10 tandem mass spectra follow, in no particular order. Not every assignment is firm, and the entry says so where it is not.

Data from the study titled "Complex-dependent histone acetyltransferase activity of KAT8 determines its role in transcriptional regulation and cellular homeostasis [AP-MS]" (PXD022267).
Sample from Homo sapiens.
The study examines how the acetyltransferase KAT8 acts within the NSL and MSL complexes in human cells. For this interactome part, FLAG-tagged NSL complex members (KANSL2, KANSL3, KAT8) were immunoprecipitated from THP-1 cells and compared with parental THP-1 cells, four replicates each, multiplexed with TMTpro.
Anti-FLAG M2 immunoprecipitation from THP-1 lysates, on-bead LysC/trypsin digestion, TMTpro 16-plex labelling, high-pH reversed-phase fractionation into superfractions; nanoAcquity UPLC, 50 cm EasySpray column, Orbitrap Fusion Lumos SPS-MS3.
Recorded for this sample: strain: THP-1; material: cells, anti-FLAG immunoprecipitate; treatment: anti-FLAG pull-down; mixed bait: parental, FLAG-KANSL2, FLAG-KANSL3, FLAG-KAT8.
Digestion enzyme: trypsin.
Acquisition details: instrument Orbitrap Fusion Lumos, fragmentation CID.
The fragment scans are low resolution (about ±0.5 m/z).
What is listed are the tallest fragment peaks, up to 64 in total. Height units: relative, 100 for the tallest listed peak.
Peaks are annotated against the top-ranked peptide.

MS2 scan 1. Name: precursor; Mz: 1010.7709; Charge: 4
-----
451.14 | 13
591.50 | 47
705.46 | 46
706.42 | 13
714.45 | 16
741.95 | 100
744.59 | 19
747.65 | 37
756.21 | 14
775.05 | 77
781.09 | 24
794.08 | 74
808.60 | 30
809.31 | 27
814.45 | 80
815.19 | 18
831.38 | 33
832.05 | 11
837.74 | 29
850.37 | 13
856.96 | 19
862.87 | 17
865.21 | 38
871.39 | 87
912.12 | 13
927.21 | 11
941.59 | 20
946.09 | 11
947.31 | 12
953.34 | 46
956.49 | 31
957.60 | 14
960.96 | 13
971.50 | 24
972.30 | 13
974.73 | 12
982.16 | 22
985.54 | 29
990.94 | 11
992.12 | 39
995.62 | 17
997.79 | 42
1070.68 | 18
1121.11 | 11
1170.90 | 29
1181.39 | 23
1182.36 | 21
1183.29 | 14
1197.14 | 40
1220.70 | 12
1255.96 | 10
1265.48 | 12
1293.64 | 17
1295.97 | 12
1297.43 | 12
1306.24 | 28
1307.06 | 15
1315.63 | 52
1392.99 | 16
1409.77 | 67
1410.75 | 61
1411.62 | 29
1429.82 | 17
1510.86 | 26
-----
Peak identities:
451.14  y1 +K[TMTpro]
808.60  y4 +DNQ
971.50  y5 +Y
591.50  y7^2 +PL
1409.77  y9 +PM
705.46  y9^2
1510.86  y10 +T
744.59  b10^2
794.08  b11^2 +V
956.49  b14^2 +PID
1070.68  b16^2 +VE
1121.11  b17^2 +T
1170.90  b18^2 +V
781.09  b18^3
814.45  b19^3 +T
1315.63  b21^2 +ST
953.34  b23^3 +PM
1306.24  b21-H2O^2
972.30  y5 iso1
1410.75  y9 iso1
Likeliest peptide: [TMTpro]-RQHESTIESDVPIDVETVTSTPMPLYDNQK[TMTpro] via the M+2 peak (medium, 80%); none of these (very low, 20%)

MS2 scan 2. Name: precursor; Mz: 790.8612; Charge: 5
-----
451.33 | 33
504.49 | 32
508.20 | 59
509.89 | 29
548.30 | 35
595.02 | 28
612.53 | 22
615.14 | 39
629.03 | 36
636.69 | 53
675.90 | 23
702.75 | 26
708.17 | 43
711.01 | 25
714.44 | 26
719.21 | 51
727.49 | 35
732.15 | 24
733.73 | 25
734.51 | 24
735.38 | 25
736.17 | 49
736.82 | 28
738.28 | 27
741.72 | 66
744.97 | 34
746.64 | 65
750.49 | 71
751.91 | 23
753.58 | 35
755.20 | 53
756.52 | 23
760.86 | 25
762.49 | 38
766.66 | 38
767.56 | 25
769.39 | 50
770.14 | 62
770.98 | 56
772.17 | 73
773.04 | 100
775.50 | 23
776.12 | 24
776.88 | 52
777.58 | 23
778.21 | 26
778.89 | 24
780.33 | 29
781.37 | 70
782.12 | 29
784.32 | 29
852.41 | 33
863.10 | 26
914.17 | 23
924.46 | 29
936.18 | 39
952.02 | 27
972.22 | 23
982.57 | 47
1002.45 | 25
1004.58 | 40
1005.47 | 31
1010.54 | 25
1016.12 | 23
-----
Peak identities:
451.33  y1 +K[TMTpro]
508.20  y2 +G
972.22  y15^2
1004.58  b8
714.44  b5-H2O
1005.47  b8 iso1
Likeliest peptide: [TMTpro]-GSGLLGSQPQPVIPASVIPEELISQAQVVLQGK[TMTpro] via the M+2 peak (low, 60%); none of these (low, 40%)

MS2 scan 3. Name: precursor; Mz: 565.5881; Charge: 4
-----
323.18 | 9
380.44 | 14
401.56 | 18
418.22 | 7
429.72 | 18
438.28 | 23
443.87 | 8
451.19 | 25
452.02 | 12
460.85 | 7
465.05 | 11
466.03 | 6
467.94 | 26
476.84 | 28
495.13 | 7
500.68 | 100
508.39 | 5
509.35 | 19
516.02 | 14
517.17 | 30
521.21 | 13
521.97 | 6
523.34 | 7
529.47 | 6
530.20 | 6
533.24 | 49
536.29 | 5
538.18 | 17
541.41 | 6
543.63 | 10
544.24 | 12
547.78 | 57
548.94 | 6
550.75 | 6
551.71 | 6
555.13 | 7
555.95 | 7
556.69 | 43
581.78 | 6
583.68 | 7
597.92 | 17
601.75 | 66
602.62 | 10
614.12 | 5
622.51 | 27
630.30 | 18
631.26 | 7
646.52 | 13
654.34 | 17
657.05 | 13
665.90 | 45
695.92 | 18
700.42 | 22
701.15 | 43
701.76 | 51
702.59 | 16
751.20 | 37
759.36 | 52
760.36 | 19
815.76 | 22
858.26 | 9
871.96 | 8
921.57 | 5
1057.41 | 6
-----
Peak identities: no ion series assigned
Likeliest peptide: none found

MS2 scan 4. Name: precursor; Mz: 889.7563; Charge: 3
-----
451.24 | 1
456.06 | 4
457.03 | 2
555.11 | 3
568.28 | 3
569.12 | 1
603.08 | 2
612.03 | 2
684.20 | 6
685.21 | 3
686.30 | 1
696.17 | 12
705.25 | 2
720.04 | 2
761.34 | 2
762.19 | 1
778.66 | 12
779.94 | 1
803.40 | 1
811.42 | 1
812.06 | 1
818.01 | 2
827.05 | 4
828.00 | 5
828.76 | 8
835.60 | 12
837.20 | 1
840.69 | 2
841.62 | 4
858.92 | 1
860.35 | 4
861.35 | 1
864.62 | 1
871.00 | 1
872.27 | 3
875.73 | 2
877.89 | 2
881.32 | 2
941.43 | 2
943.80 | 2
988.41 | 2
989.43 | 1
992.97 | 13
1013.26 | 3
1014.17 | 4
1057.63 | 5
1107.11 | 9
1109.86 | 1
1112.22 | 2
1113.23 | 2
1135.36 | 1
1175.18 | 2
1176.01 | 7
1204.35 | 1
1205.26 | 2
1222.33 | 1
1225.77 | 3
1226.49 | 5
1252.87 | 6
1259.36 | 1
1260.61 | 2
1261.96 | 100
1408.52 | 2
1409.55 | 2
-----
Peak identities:
456.06  y4
555.11  y5 +V
684.20  y6 +E
1013.26  y9 +DDV
860.35  b5
778.66  b10^2
828.00  b11^2 +V
992.97  b14^2 +DDV
1175.18  b17^2 +EVH
685.21  y6 iso1
861.35  b5 iso1
Likeliest peptide: [TMTpro]-DDPEVQFSWFVDDVEVHTAQ (fairly high, 90%)
Formula: C114[13C]7H172N26[15N]2O40 | Bonds covered: 7 of 19 | Cleavage: one end was not made by the enzyme

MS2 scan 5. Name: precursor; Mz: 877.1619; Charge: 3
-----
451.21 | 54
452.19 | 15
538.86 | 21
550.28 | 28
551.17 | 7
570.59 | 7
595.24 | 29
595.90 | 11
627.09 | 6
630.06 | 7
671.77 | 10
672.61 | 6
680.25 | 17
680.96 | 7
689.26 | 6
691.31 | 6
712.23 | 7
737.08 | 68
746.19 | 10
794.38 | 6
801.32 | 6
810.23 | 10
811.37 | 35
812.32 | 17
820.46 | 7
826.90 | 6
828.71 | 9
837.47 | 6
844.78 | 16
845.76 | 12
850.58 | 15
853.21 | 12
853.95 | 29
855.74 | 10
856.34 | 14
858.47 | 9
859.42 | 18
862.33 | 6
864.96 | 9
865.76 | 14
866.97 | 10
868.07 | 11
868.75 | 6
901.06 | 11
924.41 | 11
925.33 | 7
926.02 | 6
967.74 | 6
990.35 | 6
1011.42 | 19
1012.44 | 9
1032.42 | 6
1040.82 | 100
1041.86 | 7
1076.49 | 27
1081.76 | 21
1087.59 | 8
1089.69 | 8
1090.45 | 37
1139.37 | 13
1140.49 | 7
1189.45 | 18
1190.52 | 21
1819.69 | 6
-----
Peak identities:
451.21  y1 +K[TMTpro]
550.28  y2 +V
811.37  y4 +NM[Oxidation]
924.41  y5 +L
1011.42  y6 +S
1076.49  b7
538.86  b7^2
1189.45  b8 +I
595.24  b8^2
689.26  b10^2 +ST
746.19  b11^2 +L
810.23  b12^2 +Q
853.95  b13^2 +S
1040.82  b16^2 +LNM[Oxidation]
1090.45  b17^2 +V
794.38  y4-NH3
737.08  b11-H2O^2
901.06  b14-H2O^2
820.46  a5
680.25  b10-H2O^2 or y3-NH3
452.19  y1 iso1
551.17  y2 iso1
812.32  y4 iso1
925.33  y5 iso1
Likeliest peptide: [TMTpro]-SITQNDIISTLQSLNM[Oxidation]VK[TMTpro] (high, 99%)
Formula: C101[13C]14H199N25[15N]4O37S | Bonds covered: 9 of 17 | Cleavage: one end was not made by the enzyme

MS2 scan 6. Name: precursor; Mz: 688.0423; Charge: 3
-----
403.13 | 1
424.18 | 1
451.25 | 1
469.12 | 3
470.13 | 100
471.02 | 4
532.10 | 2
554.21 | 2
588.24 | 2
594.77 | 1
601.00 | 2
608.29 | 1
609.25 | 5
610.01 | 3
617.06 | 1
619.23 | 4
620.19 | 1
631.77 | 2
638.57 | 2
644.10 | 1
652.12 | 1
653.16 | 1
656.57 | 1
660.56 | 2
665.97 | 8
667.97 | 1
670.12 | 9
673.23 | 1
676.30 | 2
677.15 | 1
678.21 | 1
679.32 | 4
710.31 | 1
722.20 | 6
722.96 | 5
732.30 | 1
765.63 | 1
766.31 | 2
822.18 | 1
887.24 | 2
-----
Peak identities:
532.10  y4
619.23  y5 +S
609.25  b8^2
665.97  b9^2 +L
722.20  b10^2 +I
620.19  y5 iso1
Likeliest peptide: [TMTpro]-QQSQALQELISELDR (fairly high, 90%)
Formula: C81[13C]7H149N23[15N]2O31 | Bonds covered: 4 of 14 | Cleavage: one end was not made by the enzyme

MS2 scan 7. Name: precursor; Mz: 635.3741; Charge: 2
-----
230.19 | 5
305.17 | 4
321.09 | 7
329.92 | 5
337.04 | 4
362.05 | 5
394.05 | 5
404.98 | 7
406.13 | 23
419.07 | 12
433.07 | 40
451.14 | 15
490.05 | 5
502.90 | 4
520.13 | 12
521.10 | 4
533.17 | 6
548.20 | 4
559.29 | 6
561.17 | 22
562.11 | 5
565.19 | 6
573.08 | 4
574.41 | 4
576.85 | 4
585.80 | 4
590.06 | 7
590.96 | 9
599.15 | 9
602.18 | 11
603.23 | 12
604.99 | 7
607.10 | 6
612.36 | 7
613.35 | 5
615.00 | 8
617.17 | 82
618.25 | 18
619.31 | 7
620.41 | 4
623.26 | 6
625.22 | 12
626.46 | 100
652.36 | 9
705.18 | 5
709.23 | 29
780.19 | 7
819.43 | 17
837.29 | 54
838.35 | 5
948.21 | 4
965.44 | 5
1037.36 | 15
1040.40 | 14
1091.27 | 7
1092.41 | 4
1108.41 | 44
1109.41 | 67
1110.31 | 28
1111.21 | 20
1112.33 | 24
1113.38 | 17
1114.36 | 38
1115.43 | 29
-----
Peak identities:
451.14  y1 +K[TMTpro]
565.19  y2 +N
652.36  y3 +S
709.23  y4 +G
837.29  y6 +GA
419.07  y6^2
433.07  b1 +[TMTpro]-Q
490.05  b2 +G
561.17  b3 +A
705.18  b5 +GS
548.20  y2-NH3
533.17  a3
626.46  prec-H2O^2
562.11  b3 iso1
838.35  y6 iso1
Likeliest peptide: [TMTpro]-QGAGSNK[TMTpro] (high, 98%)
Formula: C41[13C]14H94N12[15N]4O17 | Bonds covered: 6 of 6 | Cleavage: one end was not made by the enzyme

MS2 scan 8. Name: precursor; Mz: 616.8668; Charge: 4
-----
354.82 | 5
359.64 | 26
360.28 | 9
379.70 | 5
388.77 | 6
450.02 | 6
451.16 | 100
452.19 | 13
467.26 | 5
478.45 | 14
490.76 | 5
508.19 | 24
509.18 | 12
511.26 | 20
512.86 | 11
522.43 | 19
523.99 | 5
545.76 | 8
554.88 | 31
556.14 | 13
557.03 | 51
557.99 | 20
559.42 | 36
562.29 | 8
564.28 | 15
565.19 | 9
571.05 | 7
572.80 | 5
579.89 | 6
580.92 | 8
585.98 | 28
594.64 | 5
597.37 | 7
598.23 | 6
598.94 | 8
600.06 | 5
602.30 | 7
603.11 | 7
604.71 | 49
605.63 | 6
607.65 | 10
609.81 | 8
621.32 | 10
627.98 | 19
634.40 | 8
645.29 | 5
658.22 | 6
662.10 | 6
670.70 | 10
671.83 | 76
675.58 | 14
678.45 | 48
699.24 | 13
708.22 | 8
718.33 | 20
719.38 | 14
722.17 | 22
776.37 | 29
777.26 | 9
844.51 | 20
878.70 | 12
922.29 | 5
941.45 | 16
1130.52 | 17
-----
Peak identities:
451.16  y1 +K[TMTpro]
564.28  y2 +L
621.32  y3 +G
708.22  y4 +S
354.82  y4^2
511.26  y7^2 +NQA
554.88  y8^2 +S
675.58  y10^2 +QI
844.51  y14^2
776.37  b5
678.45  b11^2
722.17  b12^2 +S
878.70  b15^2 +NQA
602.30  y9-H2O^2
645.29  b4-H2O
941.45  b17-H2O^2
452.19  y1 iso1
777.26  b5 iso1
Likeliest peptide: [TMTpro]-LASSLPGLAQISNQASGLK[TMTpro] via the M+1 peak (fairly high, 90%)
Formula: C96[13C]14H189N25[15N]4O33 | Bonds covered: 8 of 18

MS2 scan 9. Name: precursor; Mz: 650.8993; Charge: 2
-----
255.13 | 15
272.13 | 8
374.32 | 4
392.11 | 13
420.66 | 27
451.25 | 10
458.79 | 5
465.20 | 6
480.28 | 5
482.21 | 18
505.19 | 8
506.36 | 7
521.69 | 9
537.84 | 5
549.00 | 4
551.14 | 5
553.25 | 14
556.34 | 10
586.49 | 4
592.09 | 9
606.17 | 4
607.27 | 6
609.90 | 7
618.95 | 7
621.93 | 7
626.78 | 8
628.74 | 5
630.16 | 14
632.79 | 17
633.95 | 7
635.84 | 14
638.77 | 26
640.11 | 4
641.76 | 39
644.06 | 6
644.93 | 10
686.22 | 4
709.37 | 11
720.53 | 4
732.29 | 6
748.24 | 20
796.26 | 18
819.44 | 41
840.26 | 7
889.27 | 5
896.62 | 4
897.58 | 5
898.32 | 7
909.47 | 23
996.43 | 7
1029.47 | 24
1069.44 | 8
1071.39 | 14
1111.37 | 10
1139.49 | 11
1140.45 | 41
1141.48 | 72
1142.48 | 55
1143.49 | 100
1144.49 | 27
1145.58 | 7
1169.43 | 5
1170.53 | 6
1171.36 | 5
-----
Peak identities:
272.13  y2 +PR
482.21  y4 +PL
553.25  y5 +A
709.37  y7 +GV
796.26  y8 +S
909.47  y9 +L
392.11  b1 +[TMTpro]-S
505.19  b2 +L
748.24  b5 +SGV
819.44  b6 +A
1029.47  b8 +PL
255.13  y2-NH3
465.20  y4-NH3
641.76  prec-H2O^2
Likeliest peptide: [TMTpro]-SLSGVAPLPR (high, 99%)
Formula: C52[13C]7H102N14[15N]2O16 | Bonds covered: 6 of 9 | Cleavage: one end was not made by the enzyme

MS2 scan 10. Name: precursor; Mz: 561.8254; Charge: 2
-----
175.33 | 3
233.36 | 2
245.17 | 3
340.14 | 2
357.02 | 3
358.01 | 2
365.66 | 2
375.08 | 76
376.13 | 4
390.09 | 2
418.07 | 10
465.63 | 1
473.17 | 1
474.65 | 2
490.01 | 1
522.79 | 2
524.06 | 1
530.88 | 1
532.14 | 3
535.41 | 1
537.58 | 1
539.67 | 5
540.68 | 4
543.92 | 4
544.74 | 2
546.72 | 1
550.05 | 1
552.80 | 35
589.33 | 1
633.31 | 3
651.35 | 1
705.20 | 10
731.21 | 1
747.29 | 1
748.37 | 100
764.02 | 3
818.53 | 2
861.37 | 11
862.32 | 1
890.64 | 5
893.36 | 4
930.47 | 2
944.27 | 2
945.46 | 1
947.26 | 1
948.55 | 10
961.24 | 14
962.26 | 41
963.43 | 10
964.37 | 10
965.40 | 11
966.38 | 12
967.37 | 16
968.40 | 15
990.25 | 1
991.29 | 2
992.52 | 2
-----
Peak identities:
375.08  y3 +LSR
705.20  y6 +NTD
418.07  b1 +[TMTpro]-I
532.14  b2 +N
633.31  b3 +T
748.37  b4 +D
861.37  b5 +L
948.55  b6 +S
357.02  y3-H2O
552.80  prec-H2O^2
376.13  y3 iso1
862.32  b5 iso1
Likeliest peptide: [TMTpro]-INTDLSR (high, 98%)
Formula: C41[13C]7H84N12[15N]2O16 | Bonds covered: 6 of 6 | Cleavage: one end was not made by the enzyme